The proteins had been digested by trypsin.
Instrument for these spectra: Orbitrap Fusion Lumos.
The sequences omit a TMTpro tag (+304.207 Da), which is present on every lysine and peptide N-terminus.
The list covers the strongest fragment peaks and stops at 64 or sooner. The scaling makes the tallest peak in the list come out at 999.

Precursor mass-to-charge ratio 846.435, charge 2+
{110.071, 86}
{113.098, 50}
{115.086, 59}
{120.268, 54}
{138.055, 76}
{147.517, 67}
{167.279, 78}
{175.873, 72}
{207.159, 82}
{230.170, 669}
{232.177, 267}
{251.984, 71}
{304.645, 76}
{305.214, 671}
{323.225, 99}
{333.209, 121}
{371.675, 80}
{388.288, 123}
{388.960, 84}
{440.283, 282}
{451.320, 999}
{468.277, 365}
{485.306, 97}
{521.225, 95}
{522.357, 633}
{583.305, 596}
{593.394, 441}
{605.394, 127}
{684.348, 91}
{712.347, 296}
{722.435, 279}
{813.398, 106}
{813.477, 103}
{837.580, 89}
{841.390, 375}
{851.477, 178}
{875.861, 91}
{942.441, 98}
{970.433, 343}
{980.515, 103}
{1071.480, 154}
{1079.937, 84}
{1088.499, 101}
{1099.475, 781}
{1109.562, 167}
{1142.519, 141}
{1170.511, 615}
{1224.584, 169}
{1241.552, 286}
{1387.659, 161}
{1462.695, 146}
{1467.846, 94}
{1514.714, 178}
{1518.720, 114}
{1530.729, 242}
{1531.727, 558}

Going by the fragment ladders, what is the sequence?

The precursor has m/z 846.435 and charge 2+, which gives a neutral mass of 1690.855 Da.

y series | from C-terminus | start H2O + H+ (19.018):
y1 451.320: +432.302 = K(+304.21)
y2 522.357: +71.037 = A
y3 593.394: +71.037 = A
y4 722.435: +129.041 = E
y5 851.477: +129.042 = E
y6 980.515: +129.038 = E
y7 1109.562: +129.047 = E
y8 1224.584: +115.022 = D
The whole peptide (MH+) lies 467.28 above the last y ion, matching Y with the terminal +304.21

b-ion series, N-terminus onward, starting at 1.007 (a proton):
b1 468.277: +467.270 = Y with the terminal +304.21
b2 583.305: +115.028 = D
b3 712.347: +129.042 = E
b4 841.390: +129.043 = E
b5 970.433: +129.043 = E
b6 1099.475: +129.042 = E
b7 1170.511: +71.036 = A
b8 1241.552: +71.041 = A
Gap from the last b ion to MH+ - H2O: 432.30 = K(+304.21)

It matches YDEEEEAAK, which is 1690.855 Da by calculation.

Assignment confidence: very strong, 99%
Labelled peaks: 305.214 = cleaved tag, 440.283 = a1+, 451.320 = y1+, 468.277 = b1+, 522.357 = y2+, 583.305 = b2+, 593.394 = y3+, 684.348 = a3+, 712.347 = b3+, 722.435 = y4+, 813.398 = a4+, 841.390 = b4+, 851.477 = y5+, 942.441 = a5+, 970.433 = b5+, 980.515 = y6+, 1071.480 = a6+, 1099.475 = b6+, 1109.562 = y7+, 1142.519 = a7+, 1170.511 = b7+, 1224.584 = y8+, 1241.552 = b8+